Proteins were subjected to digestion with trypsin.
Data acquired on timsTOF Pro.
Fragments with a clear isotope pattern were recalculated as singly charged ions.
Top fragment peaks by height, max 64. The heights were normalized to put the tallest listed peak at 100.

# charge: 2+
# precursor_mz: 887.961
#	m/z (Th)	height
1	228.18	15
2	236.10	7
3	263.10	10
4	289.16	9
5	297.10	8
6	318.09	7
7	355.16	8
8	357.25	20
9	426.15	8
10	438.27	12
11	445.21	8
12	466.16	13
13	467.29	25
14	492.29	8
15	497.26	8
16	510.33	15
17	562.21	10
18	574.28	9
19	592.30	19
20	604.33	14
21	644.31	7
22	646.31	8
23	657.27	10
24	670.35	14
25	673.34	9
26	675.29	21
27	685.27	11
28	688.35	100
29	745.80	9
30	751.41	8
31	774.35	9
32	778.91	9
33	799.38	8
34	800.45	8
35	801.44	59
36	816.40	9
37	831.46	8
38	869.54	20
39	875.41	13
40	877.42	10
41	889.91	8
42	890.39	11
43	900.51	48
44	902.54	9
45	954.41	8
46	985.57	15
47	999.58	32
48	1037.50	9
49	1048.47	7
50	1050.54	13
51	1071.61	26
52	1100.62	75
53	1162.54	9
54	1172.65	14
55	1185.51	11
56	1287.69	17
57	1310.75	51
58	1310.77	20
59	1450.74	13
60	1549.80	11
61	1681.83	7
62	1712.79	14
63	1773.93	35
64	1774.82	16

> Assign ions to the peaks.
  688.35 y6
  801.44 y7 +L
  900.51 y8 +V
  999.58 y9 +V
  1100.62 y10 +T
  1310.75 y12 +PI
  263.10 b2 +FD
  562.21 b5 +SDP
  675.29 b6 +I
  875.41 b8 +TV
  574.28 y5-NH3
  670.35 y6-H2O
  318.09 DSD internal
  510.33 PITVV internal

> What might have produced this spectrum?
FDSDPITVVLPEEVSK
Estimated confidence: 99%
Runners-up: none close

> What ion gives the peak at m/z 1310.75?
m/z 1310.75 is assigned as y12, that is, the last 12 residues (PITVVLPEEVSK), charge 1+.

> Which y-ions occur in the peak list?
y6, y7, y8, y9, y10 and y12.

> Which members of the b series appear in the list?
b2, b5, b6 and b8.